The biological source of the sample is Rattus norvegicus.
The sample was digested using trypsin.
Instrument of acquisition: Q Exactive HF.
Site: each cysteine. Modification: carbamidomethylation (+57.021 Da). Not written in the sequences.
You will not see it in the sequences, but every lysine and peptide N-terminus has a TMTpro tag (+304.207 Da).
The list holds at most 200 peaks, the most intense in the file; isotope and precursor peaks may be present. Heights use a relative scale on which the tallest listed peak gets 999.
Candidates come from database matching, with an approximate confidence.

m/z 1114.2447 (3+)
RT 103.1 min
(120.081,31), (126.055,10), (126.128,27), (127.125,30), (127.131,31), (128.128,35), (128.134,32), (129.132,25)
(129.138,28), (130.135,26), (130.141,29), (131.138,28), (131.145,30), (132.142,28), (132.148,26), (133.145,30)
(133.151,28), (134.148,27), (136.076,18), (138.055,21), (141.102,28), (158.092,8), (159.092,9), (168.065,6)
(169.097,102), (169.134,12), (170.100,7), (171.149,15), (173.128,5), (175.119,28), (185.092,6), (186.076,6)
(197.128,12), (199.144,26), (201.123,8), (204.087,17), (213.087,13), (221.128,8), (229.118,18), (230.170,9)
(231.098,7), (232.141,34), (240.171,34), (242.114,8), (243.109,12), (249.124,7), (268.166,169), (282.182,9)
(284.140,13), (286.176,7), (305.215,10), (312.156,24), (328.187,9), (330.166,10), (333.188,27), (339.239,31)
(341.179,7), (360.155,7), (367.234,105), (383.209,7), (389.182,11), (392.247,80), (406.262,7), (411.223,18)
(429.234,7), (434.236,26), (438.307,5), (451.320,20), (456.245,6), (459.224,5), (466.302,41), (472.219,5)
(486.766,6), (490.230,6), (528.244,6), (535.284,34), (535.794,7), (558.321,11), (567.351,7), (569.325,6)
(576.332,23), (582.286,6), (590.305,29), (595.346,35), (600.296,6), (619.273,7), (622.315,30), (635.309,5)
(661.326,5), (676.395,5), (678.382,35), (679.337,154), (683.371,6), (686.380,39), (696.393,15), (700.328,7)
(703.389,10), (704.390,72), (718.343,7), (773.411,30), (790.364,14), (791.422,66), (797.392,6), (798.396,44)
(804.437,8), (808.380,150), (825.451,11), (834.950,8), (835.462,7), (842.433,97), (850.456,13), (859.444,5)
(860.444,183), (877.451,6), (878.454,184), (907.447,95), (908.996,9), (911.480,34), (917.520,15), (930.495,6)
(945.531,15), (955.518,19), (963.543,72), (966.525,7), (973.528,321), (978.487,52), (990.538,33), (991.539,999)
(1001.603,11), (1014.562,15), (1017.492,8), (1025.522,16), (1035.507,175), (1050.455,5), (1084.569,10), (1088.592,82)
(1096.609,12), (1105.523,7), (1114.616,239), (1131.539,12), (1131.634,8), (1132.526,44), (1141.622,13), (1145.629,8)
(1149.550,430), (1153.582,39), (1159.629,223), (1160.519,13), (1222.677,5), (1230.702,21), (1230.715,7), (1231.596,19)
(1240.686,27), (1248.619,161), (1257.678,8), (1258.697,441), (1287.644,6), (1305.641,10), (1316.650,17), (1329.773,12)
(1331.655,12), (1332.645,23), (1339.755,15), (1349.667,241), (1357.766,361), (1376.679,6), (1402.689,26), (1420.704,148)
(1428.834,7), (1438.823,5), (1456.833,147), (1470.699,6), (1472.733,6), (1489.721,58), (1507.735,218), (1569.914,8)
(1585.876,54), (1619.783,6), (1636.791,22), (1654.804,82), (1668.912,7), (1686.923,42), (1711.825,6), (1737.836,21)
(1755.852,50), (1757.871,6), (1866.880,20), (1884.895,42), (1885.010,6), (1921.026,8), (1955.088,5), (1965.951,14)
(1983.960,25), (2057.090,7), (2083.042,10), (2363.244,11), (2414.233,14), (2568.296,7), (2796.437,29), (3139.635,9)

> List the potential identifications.
SPSQSSLPAVVVETFSATVNGAVEGSTTTGR, 0.99

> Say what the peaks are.
- b7, 991.539
- b10, 1258.697
- y12, 1149.550
- b11, 1357.766
- b7-H2O, 973.528
- y14, 1349.667
- b9, 1159.629
- y16, 1507.735
- b6, 878.454
- b6-H2O, 860.444
- y11, 1035.507
- PAV internal, 268.166
- y13, 1248.619
- y7, 679.337
- y8, 808.380
- y15, 1420.704
- b12, 1456.833
- PAVV internal, 367.234
- PA internal, 169.097
- y9, 907.447
- b8, 1088.592
- y17, 1654.804
- b1, 392.247
- b4, 704.390
- a7, 963.543
- b5, 791.422
- y16-H2O, 1489.721
- b13, 1585.876
- y10, 978.487
- y18, 1755.852
- y12-NH3, 1132.526
- b14, 1686.923
- y19, 1884.895
- PAVVV internal, 466.302
- b4-H2O, 686.380
- PAVVVE internal, 595.346
- tag reporter, 128.128
- y5, 535.284
- y2, 232.141
- tag reporter, 128.134
- tag reporter, 127.131
- immonium F, 120.081
- y6, 622.315
- tag reporter, 131.145
- tag reporter, 133.145
- b5-H2O, 773.411
- tag reporter, 127.125
- tag reporter, 130.141
- y1, 175.119
- tag reporter, 133.151
- PA-CO internal, 141.102
- tag reporter, 129.138
- tag reporter, 131.138
- tag reporter, 132.142
- tag reporter, 134.148
- b10-H2O, 1240.686
- y3, 333.188
- tag reporter, 126.128
- tag reporter, 130.135
- y15-H2O, 1402.689
- VV internal, 199.144
- tag reporter, 132.148
- y4, 434.236
- tag reporter, 129.132
- y20, 1983.960
- VET-H2O internal, 312.156
- b3, 576.332
- y14-NH3, 1332.645
- y17-H2O, 1636.791
- a10, 1230.702
- y18-H2O, 1737.836
- y19-H2O, 1866.880
- y13-NH3, 1231.596
- VE internal, 229.118
- b11-H2O, 1339.755
- VV-CO internal, 171.149
- y20-H2O, 1965.951
- y8-H2O, 790.364
- a6, 850.456
- b9-H2O, 1141.622
- ET-H2O internal, 213.087
- y14-H2O, 1331.655
- NGA internal, 243.109
- y12-H2O, 1131.539
- a11, 1329.773
- b3-H2O, 558.321
- b21, 2363.244
- y21, 2083.042
- cleaved tag, 305.215
- VET internal, 330.166
- LPA internal, 282.182
- VVE internal, 328.187
- y11-H2O, 1017.492
- a9, 1131.634
- y1-NH3, 158.092
- SL internal, 201.123
- b16, 1921.026
- TF-CO internal, 221.128
- VVET internal, 429.234
- a12, 1428.834
- ET internal, 231.098
- PA internal iso1, 170.100
- b14-H2O, 1668.912
- TF internal, 249.124
- PSQSSL internal, 600.296
- PS internal, 185.092
- SL-CO internal, 173.128
- y7-H2O, 661.326
- a4, 676.395
- b12-H2O, 1438.823

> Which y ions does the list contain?
y1, y2, y3, y4, y5, y6, y7, y8, y9, y10, y11, y12, y13, y14, y15, y16, y17, y18, y19, y20 and y21.

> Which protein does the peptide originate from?
Myc box-dependent-interacting protein 1 (Bin1, A0A8I5Y9B3), residues 332 to 362.

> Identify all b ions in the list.
b1, b3, b4, b5, b6, b7, b8, b9, b10, b11, b12, b13, b14, b16 and b21.

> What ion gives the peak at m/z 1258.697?
m/z 1258.697: b10, the first 10 residues (SPSQSSLPAV), charge 1+.